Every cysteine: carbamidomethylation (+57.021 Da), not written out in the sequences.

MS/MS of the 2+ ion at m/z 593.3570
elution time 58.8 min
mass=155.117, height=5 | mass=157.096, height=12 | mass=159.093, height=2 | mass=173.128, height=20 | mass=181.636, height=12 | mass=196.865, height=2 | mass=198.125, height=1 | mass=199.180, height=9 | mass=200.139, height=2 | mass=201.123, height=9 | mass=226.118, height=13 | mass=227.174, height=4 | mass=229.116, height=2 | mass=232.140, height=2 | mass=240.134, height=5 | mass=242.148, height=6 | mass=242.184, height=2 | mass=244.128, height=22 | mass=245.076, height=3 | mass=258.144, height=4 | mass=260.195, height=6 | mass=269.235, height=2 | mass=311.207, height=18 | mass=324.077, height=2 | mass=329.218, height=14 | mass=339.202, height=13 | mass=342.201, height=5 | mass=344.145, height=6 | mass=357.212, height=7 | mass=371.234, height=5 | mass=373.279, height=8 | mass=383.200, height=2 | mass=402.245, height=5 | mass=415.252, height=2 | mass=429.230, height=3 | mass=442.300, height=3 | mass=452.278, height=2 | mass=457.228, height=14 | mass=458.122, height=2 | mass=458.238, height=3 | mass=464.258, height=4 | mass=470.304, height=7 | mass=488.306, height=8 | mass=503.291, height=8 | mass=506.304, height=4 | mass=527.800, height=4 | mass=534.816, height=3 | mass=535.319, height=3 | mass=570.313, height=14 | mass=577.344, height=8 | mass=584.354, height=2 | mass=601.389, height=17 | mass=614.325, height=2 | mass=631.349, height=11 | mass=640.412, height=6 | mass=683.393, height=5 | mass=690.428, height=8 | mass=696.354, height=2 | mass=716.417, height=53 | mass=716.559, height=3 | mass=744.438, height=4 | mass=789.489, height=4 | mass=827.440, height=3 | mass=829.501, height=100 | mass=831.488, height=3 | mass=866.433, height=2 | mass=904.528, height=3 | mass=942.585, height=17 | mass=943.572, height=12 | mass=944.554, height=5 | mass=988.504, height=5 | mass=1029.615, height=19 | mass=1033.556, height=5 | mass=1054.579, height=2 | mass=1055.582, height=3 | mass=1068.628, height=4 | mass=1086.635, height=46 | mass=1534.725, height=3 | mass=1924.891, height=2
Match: VGSIIDIDLLK
How sure: high
Elemental formula: C54H96N12O17 | Monoisotopic mass: 1184.7016 Da | Error: -1.8 ppm | Share of listed intensity explained: 68% | Backbone bonds with an ion: 9 of 10 | Protein: Carboxypeptidase S (CPS1, P27614) | Protein positions: 534-544 | Taxon: Saccharomyces cerevisiae | Peptide ends: one end was not made by the enzyme | Order not fixed by the main ion series: L10-K11
Peaks accounted for: 157.10: b2 | 173.13: internal SI-CO | 199.18: internal II-CO | 201.12: internal SI | 226.12: b3-H2O | 227.17: internal II | 229.12: internal ID | 240.13: internal GSI-H2O | 242.18: y2-H2O | 244.13: b3 | 258.14: internal GSI | 260.20: y2 | 329.22: a4 | 339.20: b4-H2O | 342.20: internal IID | 344.15: internal DID | 357.21: b4 | 373.28: y3 | 415.25: y7++ | 429.23: internal SIID | 457.23: internal IDID | 488.31: y4 | 506.30: y9-H2O++ | 534.82: y10-H2O++ | 535.32: y10-H2O++ M+1 | 584.35: prec-H2O++ | 601.39: y5 | 716.42: y6 | 829.50: y7 | 942.59: y8 | 1029.62: y9 | 1068.63: y10-H2O | 1086.64: y10

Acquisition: The material is from Saccharomyces cerevisiae. Sample details: strain: BY4741; material: isolated vacuoles; genotype: wild type; time: stationary phase. Digestion of the proteins employed trypsin. MS instrument: Orbitrap Eclipse | fragmentation: HCD.